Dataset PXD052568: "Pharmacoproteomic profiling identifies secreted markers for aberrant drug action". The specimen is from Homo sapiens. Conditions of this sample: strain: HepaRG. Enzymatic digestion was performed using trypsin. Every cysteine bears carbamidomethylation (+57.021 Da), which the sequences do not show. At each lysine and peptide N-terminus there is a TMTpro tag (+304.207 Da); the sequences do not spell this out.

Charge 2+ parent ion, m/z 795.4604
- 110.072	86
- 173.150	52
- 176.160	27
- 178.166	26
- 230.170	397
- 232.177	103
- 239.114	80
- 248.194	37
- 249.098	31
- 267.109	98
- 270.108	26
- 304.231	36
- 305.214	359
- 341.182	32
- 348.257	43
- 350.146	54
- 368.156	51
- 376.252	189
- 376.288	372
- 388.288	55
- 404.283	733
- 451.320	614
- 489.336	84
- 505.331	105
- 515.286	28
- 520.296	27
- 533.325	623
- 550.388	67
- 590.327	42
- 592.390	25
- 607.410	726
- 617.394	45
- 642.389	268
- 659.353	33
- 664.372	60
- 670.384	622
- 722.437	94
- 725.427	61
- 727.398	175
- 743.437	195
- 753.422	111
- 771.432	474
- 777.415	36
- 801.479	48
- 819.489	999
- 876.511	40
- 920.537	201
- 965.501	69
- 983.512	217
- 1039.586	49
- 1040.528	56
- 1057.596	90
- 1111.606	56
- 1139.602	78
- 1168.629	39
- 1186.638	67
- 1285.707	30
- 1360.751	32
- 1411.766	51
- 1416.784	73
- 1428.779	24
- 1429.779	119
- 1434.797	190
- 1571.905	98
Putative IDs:
  VEHTPDGVK [99%]
Theoretical neutral mass: 1588.9070 Da
Error: -0.5 ppm
Matched intensity: 78%
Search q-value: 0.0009
Source protein: Glycogen phosphorylase, brain form (PYGB, P11216)
Protein positions: 207-215
Organism: Homo sapiens
Observed mass: 1588.906 Da
Order not shown by the fragments: none
What each peak is: immonium H = 110.072, internal-HT = 239.114, internal-EH-H2O = 249.098, internal-EH = 267.109, internal-PDG = 270.108, cleaved tag = 305.214, internal-EHT-H2O = 350.146, internal-EHT = 368.156, a1 = 376.288, b1 = 404.283, y1 = 451.320, a2 = 505.331, y7-H2O++ = 520.296, b2 = 533.325, y2 = 550.388, y3 = 607.410, a3 = 642.389, b3 = 670.384, y4 = 722.437, a4 = 743.437, b4-H2O = 753.422, b4 = 771.432, y5-H2O = 801.479, y5 = 819.489, y6 = 920.537, b6-H2O = 965.501, b6 = 983.512, y7-H2O = 1039.586, b7 = 1040.528, y7 = 1057.596, a8 = 1111.606, b8 = 1139.602, y8-H2O = 1168.629, y8 = 1186.638